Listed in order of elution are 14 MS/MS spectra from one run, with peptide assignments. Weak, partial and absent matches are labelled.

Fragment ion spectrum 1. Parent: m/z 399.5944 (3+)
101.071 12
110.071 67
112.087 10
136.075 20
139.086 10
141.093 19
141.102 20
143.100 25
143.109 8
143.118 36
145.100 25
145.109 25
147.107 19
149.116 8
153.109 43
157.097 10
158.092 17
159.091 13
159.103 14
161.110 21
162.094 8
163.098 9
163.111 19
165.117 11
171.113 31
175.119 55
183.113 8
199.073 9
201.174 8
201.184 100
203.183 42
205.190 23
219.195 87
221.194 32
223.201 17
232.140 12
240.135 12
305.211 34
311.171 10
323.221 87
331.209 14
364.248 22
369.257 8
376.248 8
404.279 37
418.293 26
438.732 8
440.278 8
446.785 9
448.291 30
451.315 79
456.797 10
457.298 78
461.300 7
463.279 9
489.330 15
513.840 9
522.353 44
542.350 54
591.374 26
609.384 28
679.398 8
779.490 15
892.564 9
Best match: none found

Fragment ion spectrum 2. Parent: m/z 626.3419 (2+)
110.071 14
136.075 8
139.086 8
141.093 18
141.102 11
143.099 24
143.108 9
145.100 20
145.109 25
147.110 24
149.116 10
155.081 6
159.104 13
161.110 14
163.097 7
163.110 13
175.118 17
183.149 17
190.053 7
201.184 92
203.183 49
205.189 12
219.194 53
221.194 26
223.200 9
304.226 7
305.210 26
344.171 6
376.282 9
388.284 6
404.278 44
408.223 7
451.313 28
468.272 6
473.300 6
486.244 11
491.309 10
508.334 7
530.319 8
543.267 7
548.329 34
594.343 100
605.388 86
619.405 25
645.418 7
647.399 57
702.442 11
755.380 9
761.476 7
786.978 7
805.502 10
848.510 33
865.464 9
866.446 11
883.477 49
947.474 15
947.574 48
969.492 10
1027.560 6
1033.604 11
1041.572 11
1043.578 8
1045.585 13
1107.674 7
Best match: [Acetyl]-M[Oxidation]FGRGPPK[iTRAQ8plex]
Posterior probability: 35%
Next best: something unlisted (65%)
Annotated peaks:
190.05,b1
305.21,cleaved tag
451.31,y1
486.24,b4-CH4SO
543.27,b5-CH4SO
594.34,p-CH4SO^2
645.42,y3
702.44,y4

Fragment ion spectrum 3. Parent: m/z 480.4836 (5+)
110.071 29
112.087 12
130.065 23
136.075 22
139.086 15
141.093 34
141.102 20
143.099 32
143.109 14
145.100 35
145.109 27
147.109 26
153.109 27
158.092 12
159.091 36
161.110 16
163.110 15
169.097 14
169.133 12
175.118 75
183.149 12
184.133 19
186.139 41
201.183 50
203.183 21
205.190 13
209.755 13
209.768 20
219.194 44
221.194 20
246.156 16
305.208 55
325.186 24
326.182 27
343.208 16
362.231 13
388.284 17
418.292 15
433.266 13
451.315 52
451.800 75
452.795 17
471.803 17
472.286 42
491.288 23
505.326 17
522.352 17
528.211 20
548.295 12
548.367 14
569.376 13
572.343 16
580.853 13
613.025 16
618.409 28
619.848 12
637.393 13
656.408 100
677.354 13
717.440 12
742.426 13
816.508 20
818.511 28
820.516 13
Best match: unassigned

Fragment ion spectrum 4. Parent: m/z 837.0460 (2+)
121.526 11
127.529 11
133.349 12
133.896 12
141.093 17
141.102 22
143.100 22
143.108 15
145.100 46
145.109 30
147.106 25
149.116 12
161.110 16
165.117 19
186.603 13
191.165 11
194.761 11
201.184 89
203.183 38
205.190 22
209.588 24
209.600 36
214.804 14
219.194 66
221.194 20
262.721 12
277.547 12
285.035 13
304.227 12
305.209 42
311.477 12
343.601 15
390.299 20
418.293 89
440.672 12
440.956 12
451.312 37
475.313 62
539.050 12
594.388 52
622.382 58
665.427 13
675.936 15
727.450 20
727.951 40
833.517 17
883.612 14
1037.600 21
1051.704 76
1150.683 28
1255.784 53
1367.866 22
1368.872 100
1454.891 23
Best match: [iTRAQ8plex]-IGFPAK[iTRAQ8plex]K[iTRAQ8plex]
Posterior probability: 45%
Next best: something unlisted (55%)
Annotated peaks:
305.21,cleaved tag
390.30,a1
418.29,b1
451.31,y1
475.31,b2
594.39,a3
622.38,b3
883.61,y2
1051.70,y4
1255.78,y6

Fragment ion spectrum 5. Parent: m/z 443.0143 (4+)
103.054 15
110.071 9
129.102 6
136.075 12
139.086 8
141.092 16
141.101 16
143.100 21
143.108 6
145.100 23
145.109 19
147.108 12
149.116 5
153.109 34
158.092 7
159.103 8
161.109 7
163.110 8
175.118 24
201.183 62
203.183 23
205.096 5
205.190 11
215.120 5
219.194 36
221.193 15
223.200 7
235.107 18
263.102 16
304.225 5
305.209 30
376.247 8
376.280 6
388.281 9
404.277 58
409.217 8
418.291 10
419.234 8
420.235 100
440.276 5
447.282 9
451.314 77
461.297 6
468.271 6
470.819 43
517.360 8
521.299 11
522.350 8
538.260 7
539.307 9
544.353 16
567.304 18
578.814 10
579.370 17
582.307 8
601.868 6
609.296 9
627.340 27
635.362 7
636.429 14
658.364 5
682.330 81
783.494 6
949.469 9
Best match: [iTRAQ8plex]-DFDFGK[iTRAQ8plex]K[iTRAQ8plex]
Posterior probability: 85%
Next best: something unlisted (15%)
Annotated peaks:
305.21,cleaved tag
420.24,b1
451.31,y1
470.82,y3^2
539.31,a2
544.35,y4^2
567.30,b2
601.87,y5^2
682.33,b3

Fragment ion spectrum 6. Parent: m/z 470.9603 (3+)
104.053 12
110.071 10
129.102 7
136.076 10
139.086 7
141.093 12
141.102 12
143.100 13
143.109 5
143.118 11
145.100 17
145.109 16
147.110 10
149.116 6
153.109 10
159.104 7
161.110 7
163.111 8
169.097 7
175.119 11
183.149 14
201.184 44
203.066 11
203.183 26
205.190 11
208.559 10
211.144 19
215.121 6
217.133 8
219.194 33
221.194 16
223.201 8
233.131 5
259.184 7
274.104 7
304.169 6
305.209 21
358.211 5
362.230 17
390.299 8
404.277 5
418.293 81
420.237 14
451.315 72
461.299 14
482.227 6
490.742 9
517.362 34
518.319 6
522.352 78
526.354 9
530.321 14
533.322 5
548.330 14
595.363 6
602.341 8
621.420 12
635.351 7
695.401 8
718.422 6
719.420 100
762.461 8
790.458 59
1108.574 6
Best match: [iTRAQ8plex]-LVSDAVAK[iTRAQ8plex]
Posterior probability: 75%
Next best: something unlisted (25%)
Annotated peaks:
203.07,internal SD
274.10,internal SDA
305.21,cleaved tag
390.30,a1
418.29,b1
451.32,y1
517.36,b2
522.35,y2
621.42,y3
719.42,b4
762.46,a5
790.46,b5

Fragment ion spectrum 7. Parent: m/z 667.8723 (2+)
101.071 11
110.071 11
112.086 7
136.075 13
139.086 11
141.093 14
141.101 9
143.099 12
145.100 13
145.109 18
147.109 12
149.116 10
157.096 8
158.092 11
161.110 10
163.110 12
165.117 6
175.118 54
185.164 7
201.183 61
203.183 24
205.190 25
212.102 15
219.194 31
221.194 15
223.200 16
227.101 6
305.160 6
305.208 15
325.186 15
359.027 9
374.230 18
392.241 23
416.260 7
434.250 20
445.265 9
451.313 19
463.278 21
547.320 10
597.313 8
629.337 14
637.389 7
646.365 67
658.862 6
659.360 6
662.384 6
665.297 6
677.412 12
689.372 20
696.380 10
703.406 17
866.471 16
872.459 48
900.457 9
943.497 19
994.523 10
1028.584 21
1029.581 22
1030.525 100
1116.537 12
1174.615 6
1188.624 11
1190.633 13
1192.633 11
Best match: [iTRAQ8plex]-SAPEPNLFR
Posterior probability: 80%
Next best: something unlisted (20%)
Annotated peaks:
112.09,imm. R-NH3
158.09,y1-NH3
175.12,y1
305.16,y2-NH3
305.21,cleaved tag
325.19,internal PNL
392.24,b1
445.27,b2-H2O
463.28,b2
629.34,y5-NH3
646.37,y5
658.86,p-H2O^2
659.36,p-NH3^2
689.37,b4
872.46,y7
900.46,b6
943.50,y8

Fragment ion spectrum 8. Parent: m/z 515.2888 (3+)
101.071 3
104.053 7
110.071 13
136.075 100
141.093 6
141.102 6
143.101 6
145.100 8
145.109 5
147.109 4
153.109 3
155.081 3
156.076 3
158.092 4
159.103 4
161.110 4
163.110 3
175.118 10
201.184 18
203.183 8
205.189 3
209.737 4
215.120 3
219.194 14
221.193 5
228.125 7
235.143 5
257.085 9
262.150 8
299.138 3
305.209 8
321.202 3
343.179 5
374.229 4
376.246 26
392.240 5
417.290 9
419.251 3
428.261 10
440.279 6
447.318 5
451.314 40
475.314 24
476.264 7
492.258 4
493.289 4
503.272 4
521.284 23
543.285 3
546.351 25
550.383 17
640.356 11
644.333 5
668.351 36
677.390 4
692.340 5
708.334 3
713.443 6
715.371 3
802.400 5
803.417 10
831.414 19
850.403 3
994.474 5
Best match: [iTRAQ8plex]-SEFYYVK[iTRAQ8plex]
Posterior probability: 90%
Annotated peaks:
136.08,imm. Y
305.21,cleaved tag
392.24,b1
451.31,y1
493.29,a2
503.27,b2-H2O
521.28,b2
550.38,y2
640.36,a3
668.35,b3
713.44,y3
803.42,a4
831.41,b4
994.47,b5

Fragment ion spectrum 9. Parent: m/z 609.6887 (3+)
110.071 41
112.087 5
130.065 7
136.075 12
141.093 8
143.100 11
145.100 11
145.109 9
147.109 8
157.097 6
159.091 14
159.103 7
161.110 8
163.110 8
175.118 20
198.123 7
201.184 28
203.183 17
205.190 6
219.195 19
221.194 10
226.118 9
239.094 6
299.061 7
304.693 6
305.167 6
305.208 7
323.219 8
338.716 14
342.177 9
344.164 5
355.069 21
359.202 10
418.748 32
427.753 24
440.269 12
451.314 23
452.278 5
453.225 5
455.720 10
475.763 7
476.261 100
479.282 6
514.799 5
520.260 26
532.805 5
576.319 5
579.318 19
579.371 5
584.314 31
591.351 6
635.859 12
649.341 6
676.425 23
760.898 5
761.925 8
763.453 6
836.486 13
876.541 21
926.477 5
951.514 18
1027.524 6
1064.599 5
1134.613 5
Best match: unassigned

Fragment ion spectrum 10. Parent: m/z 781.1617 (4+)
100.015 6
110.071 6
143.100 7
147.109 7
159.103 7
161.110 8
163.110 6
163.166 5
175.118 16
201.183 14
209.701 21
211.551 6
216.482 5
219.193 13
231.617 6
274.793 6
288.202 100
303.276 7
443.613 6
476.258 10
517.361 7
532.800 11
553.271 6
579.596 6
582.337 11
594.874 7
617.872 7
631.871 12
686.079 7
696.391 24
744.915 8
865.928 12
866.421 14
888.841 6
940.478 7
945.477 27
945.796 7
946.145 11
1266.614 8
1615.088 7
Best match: [iTRAQ8plex]-FIDRDLVVEPMSTTGSTQPSRPDIR
Posterior probability: 90%
Annotated peaks:
175.12,y1
288.20,y2
476.26,b5^2
532.80,b6^2
553.27,internal PSRPD
582.34,b7^2
631.87,b8^2
696.39,b9^2
744.92,b10^2
865.93,y16^2
945.48,b23^3

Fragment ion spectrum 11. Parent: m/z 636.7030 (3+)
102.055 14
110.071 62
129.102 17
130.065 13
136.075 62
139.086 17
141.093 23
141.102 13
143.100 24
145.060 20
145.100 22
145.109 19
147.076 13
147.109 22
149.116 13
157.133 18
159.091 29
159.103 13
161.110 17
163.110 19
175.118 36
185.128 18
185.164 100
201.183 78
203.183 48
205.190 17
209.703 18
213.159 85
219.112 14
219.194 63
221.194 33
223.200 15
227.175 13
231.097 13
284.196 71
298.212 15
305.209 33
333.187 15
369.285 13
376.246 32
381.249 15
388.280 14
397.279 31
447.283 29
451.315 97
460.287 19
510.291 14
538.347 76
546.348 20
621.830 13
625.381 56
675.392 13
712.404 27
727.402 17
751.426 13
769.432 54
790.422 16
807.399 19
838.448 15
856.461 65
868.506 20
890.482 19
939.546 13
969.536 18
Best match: unknown

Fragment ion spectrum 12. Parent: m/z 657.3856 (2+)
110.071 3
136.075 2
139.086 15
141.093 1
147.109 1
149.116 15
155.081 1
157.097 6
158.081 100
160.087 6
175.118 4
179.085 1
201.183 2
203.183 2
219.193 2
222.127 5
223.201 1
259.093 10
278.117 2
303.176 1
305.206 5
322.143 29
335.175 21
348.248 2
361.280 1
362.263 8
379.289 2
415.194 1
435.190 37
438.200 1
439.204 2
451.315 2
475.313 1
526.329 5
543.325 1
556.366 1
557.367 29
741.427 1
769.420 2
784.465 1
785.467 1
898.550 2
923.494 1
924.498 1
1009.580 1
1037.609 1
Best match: not identified

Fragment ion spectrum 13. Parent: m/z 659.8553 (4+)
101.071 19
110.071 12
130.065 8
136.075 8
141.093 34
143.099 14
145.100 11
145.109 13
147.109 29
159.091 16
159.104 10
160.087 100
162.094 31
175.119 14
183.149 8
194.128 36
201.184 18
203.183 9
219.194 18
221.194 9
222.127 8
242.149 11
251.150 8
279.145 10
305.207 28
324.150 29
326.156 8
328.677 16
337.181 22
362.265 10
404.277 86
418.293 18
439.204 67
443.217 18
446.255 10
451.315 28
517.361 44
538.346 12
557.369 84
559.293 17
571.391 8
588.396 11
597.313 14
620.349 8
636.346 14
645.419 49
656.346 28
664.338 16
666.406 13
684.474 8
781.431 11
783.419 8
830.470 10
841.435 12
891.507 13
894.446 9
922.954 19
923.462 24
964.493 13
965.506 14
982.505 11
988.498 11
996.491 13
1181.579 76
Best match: none found

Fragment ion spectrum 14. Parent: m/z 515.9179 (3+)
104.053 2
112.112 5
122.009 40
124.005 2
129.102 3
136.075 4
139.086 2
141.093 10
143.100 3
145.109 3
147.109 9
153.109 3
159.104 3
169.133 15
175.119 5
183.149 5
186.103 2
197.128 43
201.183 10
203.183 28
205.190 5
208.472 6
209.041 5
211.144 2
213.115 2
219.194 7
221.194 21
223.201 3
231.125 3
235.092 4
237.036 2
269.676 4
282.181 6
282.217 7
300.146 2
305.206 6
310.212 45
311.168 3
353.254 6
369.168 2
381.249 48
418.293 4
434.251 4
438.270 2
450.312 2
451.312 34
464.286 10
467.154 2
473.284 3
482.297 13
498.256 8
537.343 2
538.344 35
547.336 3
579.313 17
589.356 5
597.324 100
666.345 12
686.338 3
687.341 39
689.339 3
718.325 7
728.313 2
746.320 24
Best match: no reliable match

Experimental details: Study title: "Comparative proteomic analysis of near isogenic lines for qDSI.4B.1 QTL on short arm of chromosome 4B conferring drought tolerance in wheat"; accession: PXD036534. Organism: Triticum aestivum. The proteins were cleaved with trypsin. The mass spectrometer was Q Exactive HF.